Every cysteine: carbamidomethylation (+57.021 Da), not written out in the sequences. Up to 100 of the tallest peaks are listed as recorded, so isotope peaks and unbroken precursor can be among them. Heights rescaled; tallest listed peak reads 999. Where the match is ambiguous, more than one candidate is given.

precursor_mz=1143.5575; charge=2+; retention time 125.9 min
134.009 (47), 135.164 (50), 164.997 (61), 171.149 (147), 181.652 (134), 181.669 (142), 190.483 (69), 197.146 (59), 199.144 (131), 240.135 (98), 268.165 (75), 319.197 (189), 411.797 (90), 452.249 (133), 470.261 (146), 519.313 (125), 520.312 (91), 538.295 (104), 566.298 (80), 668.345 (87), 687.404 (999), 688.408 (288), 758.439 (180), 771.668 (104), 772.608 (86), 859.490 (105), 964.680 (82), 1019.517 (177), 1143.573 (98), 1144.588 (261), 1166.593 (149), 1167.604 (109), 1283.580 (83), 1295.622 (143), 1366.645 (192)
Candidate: VVSASANGAYAEFCTAPASLTAK
Probability correct: 0.90
Calculated mass: 2285.0998 Da
Share of listed intensity explained: 62%
Bonds covered: 9 of 22
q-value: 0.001
Protein: Probable quinone reductase Qor (NADPH:quinone reductase) (Zeta-crystallin homolog protein) (qor, O53146)
Residues: 87-109
Organism: Mycobacterium tuberculosis
Measured neutral mass: 2285.100 Da
Residues whose order the peaks leave open: S3-A11, P17-A18, S19-L20, T21-K23
Marked peaks: 687.404 is y7; 688.408 is y7 iso1; 319.197 is y3; 758.439 is y8; 1019.517 is y10; 1166.593 is y11; 171.149 is a2; 470.261 is int(PASLT); 1295.622 is y12; 199.144 is b2; 519.313 is y5; 1167.604 is y11 iso1; 859.490 is y9; 240.135 is int(APA); 520.312 is y5 iso1; 268.165 is b3-H2O

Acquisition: The sample originates from Mycobacterium tuberculosis H37Rv. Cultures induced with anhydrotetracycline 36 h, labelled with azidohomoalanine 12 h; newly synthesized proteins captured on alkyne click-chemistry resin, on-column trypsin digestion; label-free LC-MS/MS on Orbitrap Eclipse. Digestion: trypsin. Instrument = Orbitrap Eclipse.